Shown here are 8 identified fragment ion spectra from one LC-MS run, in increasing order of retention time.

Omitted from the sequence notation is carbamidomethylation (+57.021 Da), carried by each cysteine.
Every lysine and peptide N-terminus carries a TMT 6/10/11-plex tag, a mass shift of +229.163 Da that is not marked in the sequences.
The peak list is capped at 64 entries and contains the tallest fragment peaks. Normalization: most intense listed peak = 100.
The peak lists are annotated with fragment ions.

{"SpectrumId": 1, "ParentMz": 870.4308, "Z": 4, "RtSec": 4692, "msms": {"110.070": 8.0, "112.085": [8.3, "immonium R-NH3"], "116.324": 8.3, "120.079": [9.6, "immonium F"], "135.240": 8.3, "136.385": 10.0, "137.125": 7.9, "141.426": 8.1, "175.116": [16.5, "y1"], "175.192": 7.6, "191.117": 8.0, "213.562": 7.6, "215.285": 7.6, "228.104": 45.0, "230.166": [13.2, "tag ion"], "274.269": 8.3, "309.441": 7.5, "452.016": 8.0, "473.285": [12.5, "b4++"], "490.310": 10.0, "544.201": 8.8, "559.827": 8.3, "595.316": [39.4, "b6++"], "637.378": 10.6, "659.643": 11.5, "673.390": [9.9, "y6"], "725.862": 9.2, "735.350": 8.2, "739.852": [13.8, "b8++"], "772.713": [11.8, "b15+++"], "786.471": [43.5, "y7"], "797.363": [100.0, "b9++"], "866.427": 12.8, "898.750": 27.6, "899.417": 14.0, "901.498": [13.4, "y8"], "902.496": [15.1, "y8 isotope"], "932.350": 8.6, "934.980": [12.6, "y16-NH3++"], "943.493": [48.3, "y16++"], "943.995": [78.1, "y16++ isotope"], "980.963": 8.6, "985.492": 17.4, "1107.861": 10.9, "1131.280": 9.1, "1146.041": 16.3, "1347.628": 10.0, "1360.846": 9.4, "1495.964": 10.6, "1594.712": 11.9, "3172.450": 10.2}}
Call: KQTEEDCEDPERQVLFDDIGQSLIR (fairly high, 90%)

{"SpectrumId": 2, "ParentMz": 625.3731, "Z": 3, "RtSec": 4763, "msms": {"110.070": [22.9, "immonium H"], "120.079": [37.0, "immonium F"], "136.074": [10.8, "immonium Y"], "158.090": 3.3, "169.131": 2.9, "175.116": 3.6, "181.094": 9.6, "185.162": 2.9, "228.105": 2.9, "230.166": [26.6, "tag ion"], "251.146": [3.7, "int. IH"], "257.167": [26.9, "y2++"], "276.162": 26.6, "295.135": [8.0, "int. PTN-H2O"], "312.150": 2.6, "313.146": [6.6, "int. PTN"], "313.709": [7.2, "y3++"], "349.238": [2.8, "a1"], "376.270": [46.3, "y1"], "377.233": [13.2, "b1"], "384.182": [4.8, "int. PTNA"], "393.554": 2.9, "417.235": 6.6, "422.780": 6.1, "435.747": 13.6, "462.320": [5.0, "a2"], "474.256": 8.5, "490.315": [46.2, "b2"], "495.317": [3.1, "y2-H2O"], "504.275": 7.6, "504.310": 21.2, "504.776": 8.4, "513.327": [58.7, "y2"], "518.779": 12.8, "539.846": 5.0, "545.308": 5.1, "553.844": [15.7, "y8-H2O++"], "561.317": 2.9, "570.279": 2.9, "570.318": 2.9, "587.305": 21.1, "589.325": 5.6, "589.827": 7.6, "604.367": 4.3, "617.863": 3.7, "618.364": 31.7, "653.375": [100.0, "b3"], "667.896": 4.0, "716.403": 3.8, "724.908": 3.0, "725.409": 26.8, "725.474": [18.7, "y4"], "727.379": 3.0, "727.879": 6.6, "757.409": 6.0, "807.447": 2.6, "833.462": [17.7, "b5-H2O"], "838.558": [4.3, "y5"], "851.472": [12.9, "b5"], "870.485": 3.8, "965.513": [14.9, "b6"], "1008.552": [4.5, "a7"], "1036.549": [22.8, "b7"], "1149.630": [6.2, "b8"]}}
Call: FLYPTNALVIHK (high, 99%)

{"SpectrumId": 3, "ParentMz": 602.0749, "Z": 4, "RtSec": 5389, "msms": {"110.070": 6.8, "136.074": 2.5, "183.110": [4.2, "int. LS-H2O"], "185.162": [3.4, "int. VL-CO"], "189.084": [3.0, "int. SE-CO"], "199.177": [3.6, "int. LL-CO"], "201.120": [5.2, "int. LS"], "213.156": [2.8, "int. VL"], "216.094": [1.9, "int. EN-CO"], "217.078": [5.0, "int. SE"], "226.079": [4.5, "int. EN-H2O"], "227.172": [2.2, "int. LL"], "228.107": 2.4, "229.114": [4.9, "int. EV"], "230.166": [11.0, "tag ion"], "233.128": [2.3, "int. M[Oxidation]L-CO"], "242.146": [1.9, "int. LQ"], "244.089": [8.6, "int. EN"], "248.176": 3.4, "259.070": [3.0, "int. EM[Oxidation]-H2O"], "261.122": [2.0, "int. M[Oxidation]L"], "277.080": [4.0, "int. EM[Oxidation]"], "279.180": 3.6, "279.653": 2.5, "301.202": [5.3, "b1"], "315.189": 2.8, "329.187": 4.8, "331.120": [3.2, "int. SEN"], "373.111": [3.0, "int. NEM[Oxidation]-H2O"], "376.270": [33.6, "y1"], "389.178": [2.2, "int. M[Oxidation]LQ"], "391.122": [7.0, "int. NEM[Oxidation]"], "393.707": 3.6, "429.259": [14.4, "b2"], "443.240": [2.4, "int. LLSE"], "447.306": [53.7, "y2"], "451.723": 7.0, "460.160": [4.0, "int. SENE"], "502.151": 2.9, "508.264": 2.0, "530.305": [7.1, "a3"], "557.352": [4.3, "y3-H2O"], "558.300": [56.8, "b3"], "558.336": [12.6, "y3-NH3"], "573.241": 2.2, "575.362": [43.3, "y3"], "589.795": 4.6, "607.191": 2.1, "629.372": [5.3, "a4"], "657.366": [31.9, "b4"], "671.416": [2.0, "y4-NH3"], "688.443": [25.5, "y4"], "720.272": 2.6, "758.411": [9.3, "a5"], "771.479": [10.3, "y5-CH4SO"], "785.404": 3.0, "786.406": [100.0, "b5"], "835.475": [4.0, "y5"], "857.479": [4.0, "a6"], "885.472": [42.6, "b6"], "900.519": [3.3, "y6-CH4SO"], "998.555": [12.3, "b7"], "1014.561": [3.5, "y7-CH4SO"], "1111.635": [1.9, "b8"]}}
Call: AQEVEVLLSENEM[Oxidation]LQAK (high, 99%)

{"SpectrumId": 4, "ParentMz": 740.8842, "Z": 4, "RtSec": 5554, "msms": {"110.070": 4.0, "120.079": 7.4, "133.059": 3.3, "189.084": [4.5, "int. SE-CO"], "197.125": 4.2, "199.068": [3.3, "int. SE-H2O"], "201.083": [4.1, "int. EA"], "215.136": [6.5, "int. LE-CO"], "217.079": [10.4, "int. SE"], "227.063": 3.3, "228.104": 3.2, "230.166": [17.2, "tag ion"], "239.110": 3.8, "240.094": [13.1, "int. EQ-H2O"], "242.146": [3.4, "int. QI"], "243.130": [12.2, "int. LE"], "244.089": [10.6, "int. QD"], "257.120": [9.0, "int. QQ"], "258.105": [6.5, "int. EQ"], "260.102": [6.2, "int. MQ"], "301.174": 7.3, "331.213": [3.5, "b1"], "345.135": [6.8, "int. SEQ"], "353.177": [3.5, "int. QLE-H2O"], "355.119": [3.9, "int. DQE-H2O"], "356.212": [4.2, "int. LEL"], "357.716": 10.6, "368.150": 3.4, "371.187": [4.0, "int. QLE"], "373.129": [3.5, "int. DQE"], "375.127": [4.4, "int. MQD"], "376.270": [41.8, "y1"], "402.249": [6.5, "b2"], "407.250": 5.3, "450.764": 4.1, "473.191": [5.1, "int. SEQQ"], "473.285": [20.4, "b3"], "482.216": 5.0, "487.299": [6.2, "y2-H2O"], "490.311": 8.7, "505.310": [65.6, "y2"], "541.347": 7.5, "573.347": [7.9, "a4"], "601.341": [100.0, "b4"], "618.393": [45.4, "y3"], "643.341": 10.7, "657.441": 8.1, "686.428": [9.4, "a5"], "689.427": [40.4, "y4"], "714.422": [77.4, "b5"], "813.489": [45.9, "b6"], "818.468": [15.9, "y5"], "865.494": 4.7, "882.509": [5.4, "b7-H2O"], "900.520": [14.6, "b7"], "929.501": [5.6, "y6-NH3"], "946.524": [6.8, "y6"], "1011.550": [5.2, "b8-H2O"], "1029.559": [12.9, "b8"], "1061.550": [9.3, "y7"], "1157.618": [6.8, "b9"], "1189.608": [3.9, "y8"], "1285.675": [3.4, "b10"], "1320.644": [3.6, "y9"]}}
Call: TAAQIVSEQQLELMQDQEALEK (high, 99%)

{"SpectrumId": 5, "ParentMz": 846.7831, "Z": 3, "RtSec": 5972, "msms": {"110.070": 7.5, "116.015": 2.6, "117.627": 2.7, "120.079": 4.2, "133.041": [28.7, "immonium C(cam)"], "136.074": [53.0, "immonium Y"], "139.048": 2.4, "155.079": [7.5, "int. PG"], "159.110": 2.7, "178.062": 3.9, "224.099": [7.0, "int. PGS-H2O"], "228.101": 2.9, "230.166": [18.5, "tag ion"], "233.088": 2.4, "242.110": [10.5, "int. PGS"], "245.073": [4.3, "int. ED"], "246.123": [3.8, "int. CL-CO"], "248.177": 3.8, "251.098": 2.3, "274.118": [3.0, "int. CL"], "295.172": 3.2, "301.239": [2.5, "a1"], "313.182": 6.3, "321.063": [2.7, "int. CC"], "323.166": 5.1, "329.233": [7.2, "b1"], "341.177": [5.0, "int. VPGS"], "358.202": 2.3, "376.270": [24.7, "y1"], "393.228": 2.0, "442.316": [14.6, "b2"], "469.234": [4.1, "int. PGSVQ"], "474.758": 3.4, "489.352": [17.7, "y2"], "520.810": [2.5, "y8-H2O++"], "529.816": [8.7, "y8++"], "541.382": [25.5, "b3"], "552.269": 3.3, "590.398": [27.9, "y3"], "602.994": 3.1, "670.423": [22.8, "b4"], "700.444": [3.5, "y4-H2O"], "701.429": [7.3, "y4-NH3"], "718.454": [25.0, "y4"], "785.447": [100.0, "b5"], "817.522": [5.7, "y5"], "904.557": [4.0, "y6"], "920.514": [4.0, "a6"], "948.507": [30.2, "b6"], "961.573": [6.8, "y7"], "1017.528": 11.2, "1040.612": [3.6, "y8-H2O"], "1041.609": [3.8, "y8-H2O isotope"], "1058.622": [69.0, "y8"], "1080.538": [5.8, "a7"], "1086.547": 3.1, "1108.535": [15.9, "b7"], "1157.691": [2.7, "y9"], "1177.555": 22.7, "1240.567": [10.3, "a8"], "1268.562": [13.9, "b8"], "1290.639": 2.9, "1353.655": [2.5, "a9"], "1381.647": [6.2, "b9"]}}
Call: VLVEDYCCLVPGSVQTLK (high, 99%)

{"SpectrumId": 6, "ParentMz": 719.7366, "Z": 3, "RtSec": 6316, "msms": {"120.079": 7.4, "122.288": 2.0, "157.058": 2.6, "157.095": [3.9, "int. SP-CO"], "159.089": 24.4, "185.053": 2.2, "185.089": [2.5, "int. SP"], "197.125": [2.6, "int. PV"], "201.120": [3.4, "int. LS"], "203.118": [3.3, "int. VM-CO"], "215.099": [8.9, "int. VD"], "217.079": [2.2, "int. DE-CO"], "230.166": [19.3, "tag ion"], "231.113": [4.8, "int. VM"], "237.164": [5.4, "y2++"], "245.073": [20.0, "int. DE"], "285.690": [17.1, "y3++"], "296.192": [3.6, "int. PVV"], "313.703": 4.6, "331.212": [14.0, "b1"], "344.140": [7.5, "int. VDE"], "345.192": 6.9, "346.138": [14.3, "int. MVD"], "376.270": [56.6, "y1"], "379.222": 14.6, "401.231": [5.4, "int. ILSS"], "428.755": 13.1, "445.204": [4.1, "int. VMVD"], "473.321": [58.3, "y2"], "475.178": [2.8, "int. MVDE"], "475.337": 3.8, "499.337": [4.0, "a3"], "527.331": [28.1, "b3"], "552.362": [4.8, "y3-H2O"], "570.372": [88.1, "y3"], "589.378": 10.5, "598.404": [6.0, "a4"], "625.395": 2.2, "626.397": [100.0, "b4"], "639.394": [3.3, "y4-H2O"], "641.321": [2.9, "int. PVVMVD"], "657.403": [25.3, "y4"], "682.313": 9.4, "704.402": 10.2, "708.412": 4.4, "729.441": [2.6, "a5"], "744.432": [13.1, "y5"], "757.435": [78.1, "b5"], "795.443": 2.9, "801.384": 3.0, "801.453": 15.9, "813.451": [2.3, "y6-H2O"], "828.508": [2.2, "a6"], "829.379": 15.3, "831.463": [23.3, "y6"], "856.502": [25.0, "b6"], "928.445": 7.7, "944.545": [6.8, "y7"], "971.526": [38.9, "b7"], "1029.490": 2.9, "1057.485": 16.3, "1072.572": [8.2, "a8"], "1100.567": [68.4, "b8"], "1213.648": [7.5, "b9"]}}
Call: TPVVMVDEILSSSPPK (high, 99%)

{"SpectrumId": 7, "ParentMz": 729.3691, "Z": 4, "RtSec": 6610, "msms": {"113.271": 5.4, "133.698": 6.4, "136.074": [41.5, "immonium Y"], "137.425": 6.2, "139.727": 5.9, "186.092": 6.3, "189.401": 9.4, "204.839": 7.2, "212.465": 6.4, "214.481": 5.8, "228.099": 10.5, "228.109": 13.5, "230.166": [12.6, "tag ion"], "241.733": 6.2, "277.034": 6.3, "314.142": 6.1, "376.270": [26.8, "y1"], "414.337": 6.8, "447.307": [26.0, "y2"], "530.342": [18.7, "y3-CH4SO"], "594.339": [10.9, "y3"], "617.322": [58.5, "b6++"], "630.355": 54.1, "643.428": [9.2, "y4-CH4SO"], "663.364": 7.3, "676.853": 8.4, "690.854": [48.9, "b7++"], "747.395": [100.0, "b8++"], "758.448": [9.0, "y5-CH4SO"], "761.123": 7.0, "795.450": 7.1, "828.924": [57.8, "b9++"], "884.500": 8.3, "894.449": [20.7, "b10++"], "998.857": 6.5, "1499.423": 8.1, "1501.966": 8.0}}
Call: CKLEEDFLYMAYADIM[Oxidation]AK (fairly high, 90%)

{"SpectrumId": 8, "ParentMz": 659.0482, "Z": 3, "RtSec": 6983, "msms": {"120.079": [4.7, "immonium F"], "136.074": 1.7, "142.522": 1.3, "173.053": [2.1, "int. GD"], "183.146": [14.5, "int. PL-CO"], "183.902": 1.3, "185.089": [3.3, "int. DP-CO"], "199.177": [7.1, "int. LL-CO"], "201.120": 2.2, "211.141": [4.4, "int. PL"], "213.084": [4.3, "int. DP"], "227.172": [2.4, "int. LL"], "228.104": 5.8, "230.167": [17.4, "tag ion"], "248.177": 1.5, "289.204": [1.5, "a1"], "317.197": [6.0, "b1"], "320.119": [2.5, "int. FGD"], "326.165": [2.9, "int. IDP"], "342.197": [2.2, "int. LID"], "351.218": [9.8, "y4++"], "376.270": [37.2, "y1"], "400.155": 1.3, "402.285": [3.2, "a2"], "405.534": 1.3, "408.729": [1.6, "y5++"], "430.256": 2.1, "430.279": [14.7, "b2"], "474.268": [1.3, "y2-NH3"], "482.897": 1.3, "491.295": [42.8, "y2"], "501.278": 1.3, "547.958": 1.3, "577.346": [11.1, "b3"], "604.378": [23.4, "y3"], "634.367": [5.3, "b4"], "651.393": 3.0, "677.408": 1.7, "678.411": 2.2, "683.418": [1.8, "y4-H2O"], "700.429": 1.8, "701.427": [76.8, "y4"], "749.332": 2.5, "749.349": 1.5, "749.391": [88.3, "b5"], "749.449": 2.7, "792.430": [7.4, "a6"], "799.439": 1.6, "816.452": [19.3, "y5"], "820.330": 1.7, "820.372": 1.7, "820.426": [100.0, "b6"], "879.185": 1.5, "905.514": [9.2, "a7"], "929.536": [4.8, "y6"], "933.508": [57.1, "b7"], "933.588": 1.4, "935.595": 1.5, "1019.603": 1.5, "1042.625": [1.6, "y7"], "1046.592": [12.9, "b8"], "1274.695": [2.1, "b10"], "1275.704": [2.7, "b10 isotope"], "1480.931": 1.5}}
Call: SIFGDALLIDPLDK (high, 99%)

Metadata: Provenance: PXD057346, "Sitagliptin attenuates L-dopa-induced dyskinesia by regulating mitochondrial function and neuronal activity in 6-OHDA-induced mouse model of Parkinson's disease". Taxonomy: Mus musculus. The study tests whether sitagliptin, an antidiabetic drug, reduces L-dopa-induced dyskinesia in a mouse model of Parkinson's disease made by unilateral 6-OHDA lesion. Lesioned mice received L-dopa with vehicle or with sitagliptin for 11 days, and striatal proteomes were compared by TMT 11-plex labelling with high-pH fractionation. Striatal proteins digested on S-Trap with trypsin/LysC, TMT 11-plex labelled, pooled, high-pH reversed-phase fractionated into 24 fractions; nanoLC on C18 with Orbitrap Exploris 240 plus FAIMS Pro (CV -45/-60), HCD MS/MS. Recorded for this sample: run type: fraction series; material: striatum; mixed conditions: vehicle + L-dopa and sitagliptin + L-dopa; fraction: fraction 11. Proteins were cut into peptides with trypsin. Spectra were recorded on Orbitrap Exploris 240 using HCD fragmentation.